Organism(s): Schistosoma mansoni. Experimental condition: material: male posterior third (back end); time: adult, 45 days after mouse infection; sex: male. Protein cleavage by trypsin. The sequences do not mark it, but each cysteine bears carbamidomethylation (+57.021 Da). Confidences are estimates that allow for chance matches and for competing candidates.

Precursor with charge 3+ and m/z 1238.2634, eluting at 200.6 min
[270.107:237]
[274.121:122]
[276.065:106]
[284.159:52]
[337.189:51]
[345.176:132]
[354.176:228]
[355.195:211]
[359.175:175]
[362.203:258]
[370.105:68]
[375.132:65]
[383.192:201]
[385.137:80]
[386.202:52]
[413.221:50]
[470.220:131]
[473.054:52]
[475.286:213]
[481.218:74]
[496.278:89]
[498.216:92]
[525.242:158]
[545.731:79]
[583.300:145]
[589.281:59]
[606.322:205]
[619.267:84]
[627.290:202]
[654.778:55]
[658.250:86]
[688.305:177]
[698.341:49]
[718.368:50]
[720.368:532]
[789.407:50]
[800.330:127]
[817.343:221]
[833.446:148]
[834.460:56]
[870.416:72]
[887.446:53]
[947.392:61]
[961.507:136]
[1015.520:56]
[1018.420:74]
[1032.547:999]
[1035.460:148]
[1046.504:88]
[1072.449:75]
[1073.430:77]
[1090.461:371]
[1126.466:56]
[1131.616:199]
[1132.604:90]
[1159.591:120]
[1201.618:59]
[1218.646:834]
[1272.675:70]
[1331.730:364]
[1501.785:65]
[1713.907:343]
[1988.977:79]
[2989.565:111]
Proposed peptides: {"CLPQQGNYEFASTLVCDP(ox)DGLLSVAQINMLNTK": 0.90}
Modifications: oxidation on P18
Calculated mass: 3711.7583 Da
Intensity explained: 62%
Protein match: TPM domain-containing protein (G4VT07)
Residues: 44-76
Measured neutral mass: 3711.768 Da
Residues whose order the peaks leave open: C1-L2, P3-Q5, G6-E9, F10-S12, T13-L21, N31-K33
Peak assignments:
* 1032.547 = y9
* 1218.646 = y11
* 720.368 = y6
* 1090.461 = b9
* 1331.730 = y12
* 362.203 = y3
* 354.176 = int PQQ
* 475.286 = y4
* 606.322 = y5
* 627.290 = b5
* 1131.616 = y10
* 688.305 = int PQQGNY
* 359.175 = int INM
* 525.242 = int PQQGN
* 833.446 = y7
* 961.507 = y8
* 345.176 = y3-NH3
* 274.121 = b2
* 1159.591 = y21++
* 276.065 = int CD
* 1073.430 = b9-NH3
* 1072.449 = b9-H2O
* 481.218 = b4-H2O
* 375.132 = int VCD
* 1201.618 = y11-NH3
* 1015.520 = y9-NH3
* 386.202 = int SVAQ